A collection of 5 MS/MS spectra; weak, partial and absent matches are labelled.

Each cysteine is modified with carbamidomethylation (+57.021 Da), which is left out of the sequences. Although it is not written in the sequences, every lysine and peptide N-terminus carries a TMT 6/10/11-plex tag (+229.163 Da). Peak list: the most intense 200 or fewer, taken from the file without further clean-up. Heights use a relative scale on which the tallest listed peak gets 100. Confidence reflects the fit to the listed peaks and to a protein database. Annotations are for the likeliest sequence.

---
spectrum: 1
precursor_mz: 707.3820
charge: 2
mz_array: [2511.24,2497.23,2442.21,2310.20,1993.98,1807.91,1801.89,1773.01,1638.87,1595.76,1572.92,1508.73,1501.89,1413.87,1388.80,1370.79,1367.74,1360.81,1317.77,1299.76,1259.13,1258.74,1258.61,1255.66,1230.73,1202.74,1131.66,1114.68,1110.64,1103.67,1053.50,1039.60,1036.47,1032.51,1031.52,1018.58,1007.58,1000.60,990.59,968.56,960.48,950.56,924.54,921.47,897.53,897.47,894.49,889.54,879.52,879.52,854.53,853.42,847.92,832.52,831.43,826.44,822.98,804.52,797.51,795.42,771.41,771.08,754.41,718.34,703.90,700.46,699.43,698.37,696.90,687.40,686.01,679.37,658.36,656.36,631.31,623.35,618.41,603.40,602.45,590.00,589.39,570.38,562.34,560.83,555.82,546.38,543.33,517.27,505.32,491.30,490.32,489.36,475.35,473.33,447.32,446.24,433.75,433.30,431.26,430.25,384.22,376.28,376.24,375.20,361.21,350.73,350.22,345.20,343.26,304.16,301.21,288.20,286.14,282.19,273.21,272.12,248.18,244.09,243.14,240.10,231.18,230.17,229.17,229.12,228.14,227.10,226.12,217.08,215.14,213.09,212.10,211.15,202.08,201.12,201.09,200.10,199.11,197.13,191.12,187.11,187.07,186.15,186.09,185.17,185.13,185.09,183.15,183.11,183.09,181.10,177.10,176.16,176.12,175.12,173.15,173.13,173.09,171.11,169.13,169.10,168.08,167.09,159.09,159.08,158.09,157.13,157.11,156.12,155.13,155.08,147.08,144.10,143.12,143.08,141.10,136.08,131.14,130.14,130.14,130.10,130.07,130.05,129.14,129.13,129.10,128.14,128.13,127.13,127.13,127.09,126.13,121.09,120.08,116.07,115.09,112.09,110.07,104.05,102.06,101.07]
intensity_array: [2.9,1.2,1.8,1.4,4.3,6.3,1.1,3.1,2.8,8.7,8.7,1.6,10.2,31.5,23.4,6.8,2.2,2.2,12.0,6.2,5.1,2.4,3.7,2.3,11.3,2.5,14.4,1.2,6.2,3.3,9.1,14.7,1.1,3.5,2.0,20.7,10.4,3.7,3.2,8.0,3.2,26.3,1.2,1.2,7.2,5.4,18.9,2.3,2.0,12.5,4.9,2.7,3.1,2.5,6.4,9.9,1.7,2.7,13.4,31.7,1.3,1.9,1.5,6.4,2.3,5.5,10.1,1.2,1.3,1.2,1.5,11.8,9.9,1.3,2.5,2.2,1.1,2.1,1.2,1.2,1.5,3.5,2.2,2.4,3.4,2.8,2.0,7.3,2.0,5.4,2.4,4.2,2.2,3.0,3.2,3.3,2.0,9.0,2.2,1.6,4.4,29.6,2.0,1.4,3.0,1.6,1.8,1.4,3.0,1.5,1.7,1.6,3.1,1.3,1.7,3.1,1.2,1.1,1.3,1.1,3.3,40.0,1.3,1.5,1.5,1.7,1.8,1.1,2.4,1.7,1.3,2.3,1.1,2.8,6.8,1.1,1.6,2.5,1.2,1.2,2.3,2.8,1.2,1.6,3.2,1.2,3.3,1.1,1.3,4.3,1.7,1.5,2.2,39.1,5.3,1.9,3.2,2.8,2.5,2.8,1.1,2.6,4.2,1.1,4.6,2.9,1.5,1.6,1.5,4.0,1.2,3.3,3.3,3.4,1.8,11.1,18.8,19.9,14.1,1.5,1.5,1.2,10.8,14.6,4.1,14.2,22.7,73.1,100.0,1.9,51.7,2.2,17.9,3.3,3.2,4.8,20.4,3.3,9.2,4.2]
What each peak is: nothing assigned
Likeliest peptide: no peptide assigned

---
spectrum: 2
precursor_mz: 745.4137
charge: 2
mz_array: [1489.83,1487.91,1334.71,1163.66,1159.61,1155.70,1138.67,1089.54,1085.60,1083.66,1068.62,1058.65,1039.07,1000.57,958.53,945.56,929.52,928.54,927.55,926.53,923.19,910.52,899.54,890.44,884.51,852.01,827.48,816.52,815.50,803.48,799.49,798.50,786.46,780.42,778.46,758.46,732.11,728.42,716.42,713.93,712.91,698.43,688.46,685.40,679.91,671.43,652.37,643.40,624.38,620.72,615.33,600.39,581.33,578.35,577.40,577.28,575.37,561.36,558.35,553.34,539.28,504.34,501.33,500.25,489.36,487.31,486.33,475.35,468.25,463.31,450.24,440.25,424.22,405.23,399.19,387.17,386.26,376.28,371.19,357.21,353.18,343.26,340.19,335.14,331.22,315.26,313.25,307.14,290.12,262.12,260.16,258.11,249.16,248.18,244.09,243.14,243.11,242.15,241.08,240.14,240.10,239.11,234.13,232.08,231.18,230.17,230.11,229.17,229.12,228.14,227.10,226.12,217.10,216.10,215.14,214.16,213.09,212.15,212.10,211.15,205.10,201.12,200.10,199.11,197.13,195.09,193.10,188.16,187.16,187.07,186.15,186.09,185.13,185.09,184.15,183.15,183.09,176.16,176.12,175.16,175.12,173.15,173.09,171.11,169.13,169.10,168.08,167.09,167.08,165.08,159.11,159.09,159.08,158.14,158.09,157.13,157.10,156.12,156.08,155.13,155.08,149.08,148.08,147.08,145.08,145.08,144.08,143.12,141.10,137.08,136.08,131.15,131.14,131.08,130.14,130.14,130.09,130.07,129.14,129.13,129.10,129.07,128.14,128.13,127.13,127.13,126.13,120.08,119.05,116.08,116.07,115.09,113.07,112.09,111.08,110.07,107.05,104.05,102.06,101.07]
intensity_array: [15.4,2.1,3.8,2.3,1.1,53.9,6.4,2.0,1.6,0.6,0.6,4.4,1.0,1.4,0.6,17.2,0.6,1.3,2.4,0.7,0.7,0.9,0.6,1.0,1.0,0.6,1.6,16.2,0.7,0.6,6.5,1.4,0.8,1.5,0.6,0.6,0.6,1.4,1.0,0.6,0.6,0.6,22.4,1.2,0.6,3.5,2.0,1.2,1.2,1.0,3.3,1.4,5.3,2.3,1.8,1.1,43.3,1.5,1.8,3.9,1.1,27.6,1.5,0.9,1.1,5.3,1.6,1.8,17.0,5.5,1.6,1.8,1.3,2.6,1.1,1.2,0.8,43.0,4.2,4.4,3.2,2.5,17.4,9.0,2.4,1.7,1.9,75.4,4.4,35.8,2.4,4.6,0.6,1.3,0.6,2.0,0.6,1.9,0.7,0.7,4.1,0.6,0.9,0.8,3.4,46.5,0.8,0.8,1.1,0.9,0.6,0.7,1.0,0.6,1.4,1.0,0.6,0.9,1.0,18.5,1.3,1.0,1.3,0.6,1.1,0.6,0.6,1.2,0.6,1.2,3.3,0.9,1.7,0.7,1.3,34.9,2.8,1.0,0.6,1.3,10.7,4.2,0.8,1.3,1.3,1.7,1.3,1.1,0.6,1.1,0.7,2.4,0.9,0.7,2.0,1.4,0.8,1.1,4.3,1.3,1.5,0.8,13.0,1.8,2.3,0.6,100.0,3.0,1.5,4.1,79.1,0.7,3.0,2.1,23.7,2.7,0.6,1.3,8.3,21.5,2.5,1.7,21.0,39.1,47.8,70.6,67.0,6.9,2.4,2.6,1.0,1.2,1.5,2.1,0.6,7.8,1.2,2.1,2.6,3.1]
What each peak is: nothing assigned
Likeliest peptide: unknown

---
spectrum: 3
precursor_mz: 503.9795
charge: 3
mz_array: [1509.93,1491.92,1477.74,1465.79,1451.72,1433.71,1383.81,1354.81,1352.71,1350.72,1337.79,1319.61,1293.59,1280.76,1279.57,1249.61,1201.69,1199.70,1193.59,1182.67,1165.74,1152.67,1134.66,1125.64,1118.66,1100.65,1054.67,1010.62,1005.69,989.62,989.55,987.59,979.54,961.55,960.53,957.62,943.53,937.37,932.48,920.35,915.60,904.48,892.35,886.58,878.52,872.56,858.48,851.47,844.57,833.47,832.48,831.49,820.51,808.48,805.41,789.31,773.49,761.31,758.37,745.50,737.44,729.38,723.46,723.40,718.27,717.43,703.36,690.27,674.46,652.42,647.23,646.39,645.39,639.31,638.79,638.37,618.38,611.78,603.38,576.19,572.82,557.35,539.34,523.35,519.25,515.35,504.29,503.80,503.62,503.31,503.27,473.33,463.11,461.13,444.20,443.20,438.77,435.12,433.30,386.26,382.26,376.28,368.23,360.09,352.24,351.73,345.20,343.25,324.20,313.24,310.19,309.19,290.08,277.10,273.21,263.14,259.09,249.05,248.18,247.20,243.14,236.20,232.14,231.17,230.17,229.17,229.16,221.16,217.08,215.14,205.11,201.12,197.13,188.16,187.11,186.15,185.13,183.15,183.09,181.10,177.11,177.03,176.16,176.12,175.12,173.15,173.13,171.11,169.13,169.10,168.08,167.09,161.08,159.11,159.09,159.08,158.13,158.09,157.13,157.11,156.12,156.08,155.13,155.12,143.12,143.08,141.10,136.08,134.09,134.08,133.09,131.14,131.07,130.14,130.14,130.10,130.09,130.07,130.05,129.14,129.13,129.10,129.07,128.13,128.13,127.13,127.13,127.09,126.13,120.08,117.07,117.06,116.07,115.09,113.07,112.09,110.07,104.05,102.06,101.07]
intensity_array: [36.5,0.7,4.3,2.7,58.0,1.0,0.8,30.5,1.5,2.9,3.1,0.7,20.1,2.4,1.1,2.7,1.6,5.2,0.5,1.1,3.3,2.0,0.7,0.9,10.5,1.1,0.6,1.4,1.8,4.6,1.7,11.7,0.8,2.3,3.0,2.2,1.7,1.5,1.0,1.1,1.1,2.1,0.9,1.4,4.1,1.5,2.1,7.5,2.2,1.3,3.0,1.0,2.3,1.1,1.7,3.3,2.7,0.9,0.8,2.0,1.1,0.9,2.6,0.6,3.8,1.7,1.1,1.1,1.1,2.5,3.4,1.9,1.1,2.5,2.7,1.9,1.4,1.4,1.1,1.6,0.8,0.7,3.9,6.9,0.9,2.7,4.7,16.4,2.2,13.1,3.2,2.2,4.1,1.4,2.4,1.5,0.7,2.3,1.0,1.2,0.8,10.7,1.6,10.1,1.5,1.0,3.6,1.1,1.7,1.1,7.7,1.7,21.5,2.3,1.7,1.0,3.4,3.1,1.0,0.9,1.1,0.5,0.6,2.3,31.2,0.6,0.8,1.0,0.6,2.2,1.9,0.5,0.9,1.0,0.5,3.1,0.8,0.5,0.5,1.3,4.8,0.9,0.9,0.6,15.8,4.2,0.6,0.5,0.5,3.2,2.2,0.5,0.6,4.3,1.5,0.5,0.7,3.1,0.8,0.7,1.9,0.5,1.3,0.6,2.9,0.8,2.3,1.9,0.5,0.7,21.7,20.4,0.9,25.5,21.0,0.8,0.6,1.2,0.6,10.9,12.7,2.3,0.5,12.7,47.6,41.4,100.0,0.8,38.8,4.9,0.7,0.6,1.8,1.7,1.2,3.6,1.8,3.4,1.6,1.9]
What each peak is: nothing assigned
Likeliest peptide: none found

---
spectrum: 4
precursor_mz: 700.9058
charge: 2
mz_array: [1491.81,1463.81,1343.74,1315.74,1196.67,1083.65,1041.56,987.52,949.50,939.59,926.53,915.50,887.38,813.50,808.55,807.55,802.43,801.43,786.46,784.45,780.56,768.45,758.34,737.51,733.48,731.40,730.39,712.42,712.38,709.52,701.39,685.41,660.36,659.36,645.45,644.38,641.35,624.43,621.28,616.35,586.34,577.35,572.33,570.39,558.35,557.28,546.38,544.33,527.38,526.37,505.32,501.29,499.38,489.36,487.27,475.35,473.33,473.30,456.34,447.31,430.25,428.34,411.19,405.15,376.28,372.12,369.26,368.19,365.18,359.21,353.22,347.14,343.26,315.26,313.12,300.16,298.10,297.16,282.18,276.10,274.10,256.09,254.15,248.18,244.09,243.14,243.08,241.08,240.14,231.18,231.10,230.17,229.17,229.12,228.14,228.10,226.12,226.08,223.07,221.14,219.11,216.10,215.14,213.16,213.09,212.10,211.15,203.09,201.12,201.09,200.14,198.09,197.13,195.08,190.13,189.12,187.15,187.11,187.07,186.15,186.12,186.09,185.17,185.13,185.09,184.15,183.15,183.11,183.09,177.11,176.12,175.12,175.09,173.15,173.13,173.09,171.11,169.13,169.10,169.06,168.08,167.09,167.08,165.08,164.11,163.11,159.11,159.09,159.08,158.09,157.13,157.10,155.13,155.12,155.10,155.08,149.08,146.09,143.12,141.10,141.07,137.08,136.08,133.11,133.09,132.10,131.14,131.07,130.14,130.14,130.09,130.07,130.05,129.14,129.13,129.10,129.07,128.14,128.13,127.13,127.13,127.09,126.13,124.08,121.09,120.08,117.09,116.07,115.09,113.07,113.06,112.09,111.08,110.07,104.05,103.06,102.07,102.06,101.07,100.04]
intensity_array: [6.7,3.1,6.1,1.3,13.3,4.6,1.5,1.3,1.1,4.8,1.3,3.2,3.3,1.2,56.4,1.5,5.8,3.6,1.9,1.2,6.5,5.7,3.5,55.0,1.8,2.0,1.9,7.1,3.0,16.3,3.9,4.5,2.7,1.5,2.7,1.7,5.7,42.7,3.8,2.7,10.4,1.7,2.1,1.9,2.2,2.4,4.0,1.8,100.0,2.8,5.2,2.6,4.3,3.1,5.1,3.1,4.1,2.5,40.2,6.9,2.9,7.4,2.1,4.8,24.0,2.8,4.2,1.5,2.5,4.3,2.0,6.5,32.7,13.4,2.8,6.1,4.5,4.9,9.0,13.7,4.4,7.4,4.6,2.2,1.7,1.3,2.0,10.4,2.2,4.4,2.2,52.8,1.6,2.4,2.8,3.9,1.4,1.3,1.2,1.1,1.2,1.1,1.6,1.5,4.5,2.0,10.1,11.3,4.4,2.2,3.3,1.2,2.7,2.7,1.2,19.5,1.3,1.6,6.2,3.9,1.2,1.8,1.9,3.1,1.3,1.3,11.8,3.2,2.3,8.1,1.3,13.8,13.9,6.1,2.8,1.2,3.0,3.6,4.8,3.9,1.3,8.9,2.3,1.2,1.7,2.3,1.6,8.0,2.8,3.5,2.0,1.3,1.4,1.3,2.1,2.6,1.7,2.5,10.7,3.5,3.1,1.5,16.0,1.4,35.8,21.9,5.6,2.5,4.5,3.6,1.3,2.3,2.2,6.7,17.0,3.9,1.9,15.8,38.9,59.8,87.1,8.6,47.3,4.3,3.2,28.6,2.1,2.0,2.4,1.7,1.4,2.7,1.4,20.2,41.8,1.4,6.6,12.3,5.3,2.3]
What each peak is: nothing assigned
Likeliest peptide: no peptide assigned

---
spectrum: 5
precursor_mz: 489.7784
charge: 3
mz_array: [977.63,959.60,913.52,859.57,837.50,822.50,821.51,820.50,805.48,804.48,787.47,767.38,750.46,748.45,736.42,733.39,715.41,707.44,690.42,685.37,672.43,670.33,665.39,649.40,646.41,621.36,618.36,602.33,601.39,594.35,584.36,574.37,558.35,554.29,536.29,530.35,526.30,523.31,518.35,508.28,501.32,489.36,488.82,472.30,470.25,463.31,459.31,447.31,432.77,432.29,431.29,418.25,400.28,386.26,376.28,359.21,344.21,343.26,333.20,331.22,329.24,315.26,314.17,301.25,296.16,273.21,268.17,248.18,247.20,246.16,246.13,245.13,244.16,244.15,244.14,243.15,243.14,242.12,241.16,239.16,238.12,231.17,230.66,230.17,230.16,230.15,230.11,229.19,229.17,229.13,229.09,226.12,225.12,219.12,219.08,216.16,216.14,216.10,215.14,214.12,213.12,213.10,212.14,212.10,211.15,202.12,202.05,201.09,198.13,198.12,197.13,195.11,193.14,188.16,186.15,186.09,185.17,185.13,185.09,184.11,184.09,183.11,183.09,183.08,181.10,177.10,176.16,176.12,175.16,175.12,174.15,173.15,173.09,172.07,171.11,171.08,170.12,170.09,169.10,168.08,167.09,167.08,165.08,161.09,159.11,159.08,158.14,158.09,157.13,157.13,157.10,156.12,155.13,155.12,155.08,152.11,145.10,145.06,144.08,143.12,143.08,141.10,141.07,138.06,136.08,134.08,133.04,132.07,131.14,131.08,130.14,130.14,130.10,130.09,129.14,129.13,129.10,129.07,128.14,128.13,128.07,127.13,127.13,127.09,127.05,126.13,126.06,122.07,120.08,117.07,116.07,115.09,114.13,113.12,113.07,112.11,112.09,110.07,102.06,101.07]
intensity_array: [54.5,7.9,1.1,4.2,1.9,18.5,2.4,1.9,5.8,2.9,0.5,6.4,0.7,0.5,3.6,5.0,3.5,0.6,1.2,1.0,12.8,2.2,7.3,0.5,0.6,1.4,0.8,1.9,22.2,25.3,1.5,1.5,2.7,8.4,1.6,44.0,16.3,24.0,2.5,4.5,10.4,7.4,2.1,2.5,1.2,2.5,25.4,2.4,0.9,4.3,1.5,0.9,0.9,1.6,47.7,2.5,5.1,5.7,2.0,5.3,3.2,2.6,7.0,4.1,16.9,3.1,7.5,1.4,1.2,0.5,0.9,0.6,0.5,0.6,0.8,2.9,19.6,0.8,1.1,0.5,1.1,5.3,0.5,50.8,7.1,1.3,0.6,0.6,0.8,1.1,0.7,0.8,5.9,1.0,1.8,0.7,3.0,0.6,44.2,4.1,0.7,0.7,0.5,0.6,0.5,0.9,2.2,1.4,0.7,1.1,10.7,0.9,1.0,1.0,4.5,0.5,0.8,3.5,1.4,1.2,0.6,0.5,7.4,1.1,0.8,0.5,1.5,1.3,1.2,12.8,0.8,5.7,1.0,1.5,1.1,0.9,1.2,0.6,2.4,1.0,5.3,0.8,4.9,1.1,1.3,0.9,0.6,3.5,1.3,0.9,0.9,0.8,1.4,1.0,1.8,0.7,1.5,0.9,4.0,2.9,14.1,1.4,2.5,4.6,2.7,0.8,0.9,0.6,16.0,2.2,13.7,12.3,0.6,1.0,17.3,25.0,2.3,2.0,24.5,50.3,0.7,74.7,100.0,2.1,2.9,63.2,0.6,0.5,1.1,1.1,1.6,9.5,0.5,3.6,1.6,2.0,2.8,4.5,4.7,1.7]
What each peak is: nothing assigned
Likeliest peptide: no peptide assigned

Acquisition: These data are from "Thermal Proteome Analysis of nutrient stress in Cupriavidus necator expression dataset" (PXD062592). Derived from Cupriavidus necator H16. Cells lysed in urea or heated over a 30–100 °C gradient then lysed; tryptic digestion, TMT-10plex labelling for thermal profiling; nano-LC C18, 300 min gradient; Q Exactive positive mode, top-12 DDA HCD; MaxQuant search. Proteins were digested with trypsin. Acquired on Q Exactive. Fragments with a clear isotope pattern were recalculated as singly charged ions.